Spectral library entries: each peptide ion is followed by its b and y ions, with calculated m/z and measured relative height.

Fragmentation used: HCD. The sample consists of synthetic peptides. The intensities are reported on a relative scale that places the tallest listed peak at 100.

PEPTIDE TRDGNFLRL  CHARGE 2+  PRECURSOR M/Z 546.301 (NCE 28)
  132.102, int 9 y1
  258.156, int 28 b2
  288.203, int 11 y2
  346.162, int 6 b6^2
  373.183, int 44 b3
  401.287, int 8 y3
  480.754, int 100 b8^2
  495.778, int 20 y8^2
  544.247, int 15 b5
  548.355, int 13 y4
  662.398, int 6 y5
  691.316, int 46 b6
  719.420, int 58 y6
  804.400, int 38 b7
  834.447, int 95 y7

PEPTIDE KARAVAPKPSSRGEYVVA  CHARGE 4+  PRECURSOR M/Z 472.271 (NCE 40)
  189.123, int 28 y2
  299.195, int 9 b6^2
  347.722, int 32 b7^2
  356.240, int 6 b3
  411.769, int 33 b8^2
  417.254, int 1 b12^3
  427.278, int 4 b4
  460.295, int 5 b9^2
  479.276, int 46 b14^3
  526.346, int 12 b5
  533.630, int 36 b15^3
  566.653, int 4 b16^3
  597.383, int 79 b6
  625.378, int 5 b12^2
  653.889, int 2 b13^2
  694.436, int 8 b7
  718.410, int 100 b14^2
  799.942, int 89 b15^2
  822.531, int 30 b8

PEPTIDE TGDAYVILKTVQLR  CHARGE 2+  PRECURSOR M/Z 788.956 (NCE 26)
  175.119, int 12 y1
  274.103, int 25 b3
  345.140, int 25 b4
  508.204, int 50 b5
  515.330, int 12 y4
  535.358, int 25 y9^2
  607.272, int 62 b6
  616.378, int 75 y5
  616.890, int 38 y10^2
  652.408, int 62 y11^2
  709.922, int 12 y12^2
  720.356, int 38 b7
  744.473, int 88 y6
  833.440, int 25 b8
  857.557, int 88 y7
  970.641, int 100 y8
  1069.709, int 50 y9
  1232.772, int 12 y10

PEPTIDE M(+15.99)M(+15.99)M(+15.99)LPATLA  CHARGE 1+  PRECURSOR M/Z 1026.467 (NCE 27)
  295.078, int 19 b2
  304.187, int 1 y3
  442.113, int 57 b3
  472.277, int 35 y5
  555.198, int 100 b4
  585.361, int 8 y6
  652.250, int 3 b5
  723.287, int 15 b6
  732.396, int 4 y7
  824.335, int 17 b7
  937.419, int 20 b8

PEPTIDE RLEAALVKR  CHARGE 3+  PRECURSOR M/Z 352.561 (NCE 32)
  175.119, int 67 y1
  201.645, int 5 y3^2
  258.187, int 8 y4^2
  270.192, int 20 b2
  293.705, int 3 y5^2
  303.214, int 57 y2
  399.235, int 74 b3
  402.282, int 100 y3
  470.272, int 80 b4
  515.366, int 47 y4
  541.309, int 82 b5
  586.404, int 15 y5
  654.393, int 15 b6
  657.441, int 4 y6

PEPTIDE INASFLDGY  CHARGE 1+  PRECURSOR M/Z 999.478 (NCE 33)
  182.081, int 13 y1
  228.134, int 100 b2
  239.103, int 24 y2
  299.171, int 77 b3
  354.130, int 29 y3
  386.203, int 36 b4
  467.214, int 19 y4
  533.272, int 56 b5
  614.282, int 16 y5
  646.356, int 14 b6
  761.383, int 7 b7

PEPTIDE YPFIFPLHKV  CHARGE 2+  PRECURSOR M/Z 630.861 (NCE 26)
  118.086, int 1 y1
  246.181, int 24 y2
  261.123, int 22 b2
  370.726, int 3 y6^2
  383.240, int 10 y3
  408.192, int 24 b3
  500.803, int 16 y8^2
  508.274, int 3 b8^2
  521.276, int 19 b4
  549.329, int 100 y9^2
  572.321, int 38 b9^2
  593.377, int 39 y5
  668.344, int 11 b5
  740.445, int 54 y6
  853.529, int 26 y7
  878.481, int 6 b7
  1000.598, int 45 y8
  1015.540, int 13 b8
  1097.651, int 7 y9

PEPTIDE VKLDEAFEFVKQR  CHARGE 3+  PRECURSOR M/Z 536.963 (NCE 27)
  228.171, int 11 b2
  303.178, int 2 y2
  339.208, int 4 y5^2
  341.255, int 3 b3
  403.730, int 1 y6^2
  431.272, int 6 y3
  477.264, int 2 y7^2
  512.782, int 5 y8^2
  530.341, int 5 y4
  577.304, int 9 y9^2
  634.817, int 24 y10^2
  656.361, int 2 b6
  677.409, int 7 y5
  691.359, int 100 y11^2
  755.407, int 9 y12^2
  803.430, int 1 b7
  806.452, int 5 y6
  932.472, int 2 b8
  953.520, int 3 y7
  1024.557, int 2 y8
  1079.541, int 1 b9

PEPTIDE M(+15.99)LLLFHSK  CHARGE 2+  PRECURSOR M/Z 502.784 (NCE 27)
  147.113, int 9 y1
  234.145, int 19 y2
  261.127, int 47 b2
  371.204, int 27 y3
  372.724, int 5 y6^2
  374.211, int 53 b3
  429.266, int 1 y7^2
  487.295, int 5 b4
  518.272, int 38 y4
  631.356, int 66 y5
  634.363, int 3 b5
  744.440, int 100 y6
  771.422, int 4 b6
  857.524, int 13 y7

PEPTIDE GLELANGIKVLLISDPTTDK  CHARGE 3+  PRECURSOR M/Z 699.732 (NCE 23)
  147.113, int 5 y1
  171.113, int 18 b2
  300.155, int 21 b3
  413.239, int 11 b4
  438.719, int 13 y8^2
  484.277, int 13 b5
  495.261, int 11 y9^2
  498.298, int 13 b10^2
  554.840, int 37 b11^2
  561.288, int 42 y5
  598.320, int 5 b6
  611.382, int 32 b12^2
  665.385, int 8 y12^2
  667.924, int 5 b13^2
  676.315, int 29 y6
  750.438, int 8 y14^2
  763.347, int 100 y7
  768.425, int 11 b8
  807.459, int 24 y15^2
  842.978, int 37 y16^2
  876.431, int 76 y8
  896.520, int 8 b9
  899.520, int 26 y17^2
  964.041, int 24 y18^2
  989.515, int 55 y9
  995.588, int 24 b10
  1102.599, int 8 y10
  1108.672, int 24 b11
  1221.757, int 21 b12

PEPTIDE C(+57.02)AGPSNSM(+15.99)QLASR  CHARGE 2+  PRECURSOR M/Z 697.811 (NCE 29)
  175.119, int 15 y1
  232.075, int 40 b2
  262.151, int 31 y2
  289.096, int 43 b3
  333.188, int 45 y3
  446.272, int 18 y4
  553.767, int 88 y10^2
  574.331, int 14 y5
  582.277, int 100 y11^2
  617.796, int 9 y12^2
  721.366, int 17 y6
  808.398, int 36 y7
  922.441, int 31 y8
  1009.473, int 15 y9
  1062.434, int 4 b10
  1106.526, int 30 y10
  1133.471, int 3 b11
  1163.547, int 42 y11

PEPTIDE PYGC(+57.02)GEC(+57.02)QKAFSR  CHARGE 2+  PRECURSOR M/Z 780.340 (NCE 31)
  175.119, int 18 y1
  261.123, int 24 b2
  262.151, int 18 y2
  318.145, int 24 b3
  409.219, int 18 y3
  478.175, int 18 b4
  480.257, int 29 y4
  541.756, int 12 y9^2
  608.352, int 12 y5
  621.771, int 24 y10^2
  650.282, int 100 y11^2
  731.814, int 100 y12^2
  736.410, int 12 y6
  896.441, int 29 y7
  1025.483, int 12 y8
  1080.424, int 12 b9
  1082.505, int 47 y9
  1242.535, int 18 y10
  1299.557, int 94 y11
  1462.620, int 24 y12

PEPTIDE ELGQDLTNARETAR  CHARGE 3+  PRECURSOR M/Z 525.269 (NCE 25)
  175.119, int 1 y1
  243.134, int 7 b2
  352.196, int 4 y6^2
  409.217, int 9 y7^2
  459.741, int 35 y8^2
  516.283, int 35 y9^2
  573.797, int 92 y10^2
  637.826, int 11 y11^2
  666.337, int 100 y12^2
  722.879, int 2 y13^2

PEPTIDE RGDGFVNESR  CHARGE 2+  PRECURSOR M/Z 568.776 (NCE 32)
  175.119, int 24 y1
  262.151, int 100 y2
  329.157, int 59 b3
  533.247, int 12 b5
  604.305, int 12 y5
  632.315, int 18 b6
  746.358, int 12 b7
  808.395, int 41 y7
  875.401, int 41 b8
  962.433, int 6 b9
  980.443, int 18 y9